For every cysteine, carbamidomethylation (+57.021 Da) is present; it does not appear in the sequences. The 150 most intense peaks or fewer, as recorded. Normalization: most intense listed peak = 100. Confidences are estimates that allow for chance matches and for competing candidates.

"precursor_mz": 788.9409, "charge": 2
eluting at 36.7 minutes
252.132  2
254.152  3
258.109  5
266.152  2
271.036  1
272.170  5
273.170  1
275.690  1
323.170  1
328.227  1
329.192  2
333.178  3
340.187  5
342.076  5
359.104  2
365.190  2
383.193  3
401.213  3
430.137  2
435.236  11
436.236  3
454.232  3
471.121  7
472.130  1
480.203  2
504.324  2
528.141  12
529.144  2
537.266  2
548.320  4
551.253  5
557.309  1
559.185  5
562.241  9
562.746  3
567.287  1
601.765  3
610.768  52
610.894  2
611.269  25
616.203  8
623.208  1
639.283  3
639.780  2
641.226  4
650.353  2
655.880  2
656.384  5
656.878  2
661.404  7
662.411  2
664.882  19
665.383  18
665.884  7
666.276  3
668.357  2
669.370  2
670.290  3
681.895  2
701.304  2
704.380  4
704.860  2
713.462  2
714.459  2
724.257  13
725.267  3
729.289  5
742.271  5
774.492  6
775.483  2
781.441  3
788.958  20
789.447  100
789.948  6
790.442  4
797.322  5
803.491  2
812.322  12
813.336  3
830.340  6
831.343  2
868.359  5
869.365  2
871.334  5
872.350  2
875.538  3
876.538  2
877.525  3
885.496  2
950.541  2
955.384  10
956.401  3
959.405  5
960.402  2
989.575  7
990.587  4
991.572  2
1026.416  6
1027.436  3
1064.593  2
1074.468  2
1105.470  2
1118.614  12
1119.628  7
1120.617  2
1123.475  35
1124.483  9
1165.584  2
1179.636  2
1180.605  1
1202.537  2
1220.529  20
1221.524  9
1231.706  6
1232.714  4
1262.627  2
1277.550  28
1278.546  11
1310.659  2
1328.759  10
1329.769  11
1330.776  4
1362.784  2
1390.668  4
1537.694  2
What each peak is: y2 +PR at 272.17, y3 +Y at 435.24, y4 +I at 548.32, y5 +L at 661.40, y6 +L at 774.49, y7 +T at 875.54, y8 +N at 989.58, y9 +E at 1118.61, y10 +L at 1231.71, y11 +P at 1328.76, y11++ at 664.88, y11-H2O++ at 655.88, y3 13C at 436.24, y5 13C at 662.41, y11++ 13C at 665.38, y11++ 13C2 at 665.88, y7 13C at 876.54, y8 13C at 990.59, y10 13C at 1232.71, y11 13C at 1329.77, y11 13C2 at 1330.78
Putative peptide: TFPLENTLLIYPR (very strong, 99%)
Modified residues: none
Precursor error: +0.7 ppm
Bonds covered: 10 of 12
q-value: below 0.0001
Protein match: Uncharacterized protein (MXAN_3360, Q1D716)
Position in protein: 166-178
Organism: Myxococcus xanthus
Likely co-fragmented peptide: LGPMDNFVYLVGPR, charge 2, m/z 789.41; its peaks: y3 at 329.19, y8 at 950.54, y9 at 1064.59, y11 at 1310.66

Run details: The analysed material came from Myxococcus xanthus DK 1622. Cleaved with trypsin. The instrument in this experiment was Orbitrap Exploris 480; ions were fragmented by HCD.